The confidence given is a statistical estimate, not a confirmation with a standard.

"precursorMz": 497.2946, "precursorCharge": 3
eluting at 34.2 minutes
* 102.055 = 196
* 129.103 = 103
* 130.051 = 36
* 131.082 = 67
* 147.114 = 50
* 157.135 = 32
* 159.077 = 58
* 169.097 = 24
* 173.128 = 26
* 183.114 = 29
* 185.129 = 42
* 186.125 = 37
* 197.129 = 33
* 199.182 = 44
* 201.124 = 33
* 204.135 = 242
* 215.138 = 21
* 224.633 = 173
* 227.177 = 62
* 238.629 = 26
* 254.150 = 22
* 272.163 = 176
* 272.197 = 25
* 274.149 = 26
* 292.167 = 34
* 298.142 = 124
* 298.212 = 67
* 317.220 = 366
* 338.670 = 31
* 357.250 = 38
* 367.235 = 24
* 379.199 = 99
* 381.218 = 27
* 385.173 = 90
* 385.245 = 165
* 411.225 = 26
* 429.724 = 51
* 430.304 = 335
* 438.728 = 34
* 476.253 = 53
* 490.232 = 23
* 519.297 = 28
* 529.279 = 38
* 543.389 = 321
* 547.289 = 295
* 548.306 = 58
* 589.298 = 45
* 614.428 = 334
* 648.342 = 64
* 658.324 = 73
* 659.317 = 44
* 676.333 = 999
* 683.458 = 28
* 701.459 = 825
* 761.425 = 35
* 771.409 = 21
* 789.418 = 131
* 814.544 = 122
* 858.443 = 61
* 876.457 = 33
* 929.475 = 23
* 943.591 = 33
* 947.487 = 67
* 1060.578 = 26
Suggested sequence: KYSPAEISAIILGK [almost certain, 99%]
PTMs: none
Molecular formula: C69H116N16O20
Calculated mass: 1488.8552 Da
Precursor error: +4.6 ppm
Share of listed intensity explained: 92%
Measured neutral mass: 1488.862 Da
Residues whose order the peaks leave open: K1-Y2
Matched peaks:
m/z 676.333: b_6
m/z 701.459: y_7
m/z 317.220: y_3
m/z 430.304: y_4
m/z 614.428: y_6
m/z 543.389: y_5
m/z 547.289: b_5
m/z 204.135: y_2
m/z 102.055: imm(E)
m/z 272.163: internal-ISA
m/z 385.245: internal-ISAI
m/z 789.418: b_7
m/z 298.142: internal-PAE
m/z 814.544: y_8
m/z 129.103: y_1-H2O
m/z 379.199: b_3
m/z 385.173: internal-SPAE
m/z 658.324: b_6-H2O
m/z 298.212: internal-AII
m/z 947.487: b_9
m/z 131.082: internal-SA-CO
m/z 648.342: a_6
m/z 227.177: internal-II
m/z 858.443: b_8-H2O
m/z 159.077: internal-SA
m/z 476.253: b_4
m/z 429.724: b_8-H2O(2+)
m/z 147.114: y_1
m/z 199.182: internal-II-CO
m/z 185.129: internal-AI
m/z 529.279: b_5-H2O
m/z 186.125: y_2-H2O
m/z 761.425: a_7
m/z 438.728: b_8(2+)
m/z 292.167: b_2
m/z 943.591: y_9
m/z 876.457: b_8
m/z 201.124: internal-IS
m/z 157.135: internal-AI-CO
m/z 338.670: b_6(2+)
m/z 183.114: internal-IS-H2O
m/z 519.297: a_5
m/z 274.149: b_5(2+)
m/z 173.128: internal-IS-CO
m/z 238.629: b_4(2+)
m/z 411.225: internal-PAEI
m/z 1060.578: b_10
m/z 272.197: y_5(2+)
m/z 169.097: internal-PA
m/z 929.475: b_9-H2O
m/z 254.150: internal-ISA-H2O
m/z 771.409: b_7-H2O

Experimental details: Sample details: material: cells; genotype: wild type; treatment: electron donor: methanol; dose: 20 mM; medium: sulfate basal medium with cobalt and vitamin B12; time: mid-exponential phase. The digest was prepared with trypsin. The fragmentation method was HCD, and the measurements were made on Orbitrap Exploris 480.